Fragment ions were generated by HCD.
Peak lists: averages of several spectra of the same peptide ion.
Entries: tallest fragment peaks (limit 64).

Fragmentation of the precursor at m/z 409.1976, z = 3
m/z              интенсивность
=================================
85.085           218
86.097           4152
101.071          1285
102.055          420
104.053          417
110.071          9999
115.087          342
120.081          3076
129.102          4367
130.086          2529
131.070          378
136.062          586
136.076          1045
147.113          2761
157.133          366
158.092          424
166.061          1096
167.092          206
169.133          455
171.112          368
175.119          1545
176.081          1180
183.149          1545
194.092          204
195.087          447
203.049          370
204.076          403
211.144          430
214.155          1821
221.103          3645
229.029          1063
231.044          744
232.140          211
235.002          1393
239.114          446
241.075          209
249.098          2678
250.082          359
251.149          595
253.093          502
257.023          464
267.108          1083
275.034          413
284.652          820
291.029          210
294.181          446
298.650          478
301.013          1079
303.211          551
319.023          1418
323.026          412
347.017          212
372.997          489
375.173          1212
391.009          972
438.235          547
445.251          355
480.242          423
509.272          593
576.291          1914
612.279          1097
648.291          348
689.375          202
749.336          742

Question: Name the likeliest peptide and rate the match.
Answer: EHPLHCAGSFK
Confidence: 99%

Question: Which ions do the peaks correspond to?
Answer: {"immonium H": 110.071, "y1-H2O": 129.102, "immonium L/I": 86.097, "immonium F": 120.081, "y1": 147.113, "b2-H2O": 249.098, "y1-NH3": 130.086, "int PL-CO": 183.149, "y7^2": 375.173, "y6": 612.279, "b2": 267.108, "y7": 749.336, "int LH": 251.149, "y5": 509.272, "y4": 438.235, "b5-H2O^2": 298.650, "a2": 239.114, "y2": 294.181, "int PL": 211.144, "y9^2": 480.242, "a1": 102.055, "int HC": 241.075}

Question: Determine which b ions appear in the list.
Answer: b2.

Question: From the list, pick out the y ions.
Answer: y1, y2, y4, y5, y6, y7 and y9.

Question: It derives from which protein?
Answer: 7-methyl-GTP pyrophosphatase (yceF, P0A729), residues 142 to 152.

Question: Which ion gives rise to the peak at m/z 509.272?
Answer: m/z 509.272: y5, the last 5 residues (AGSFK), charge 1+.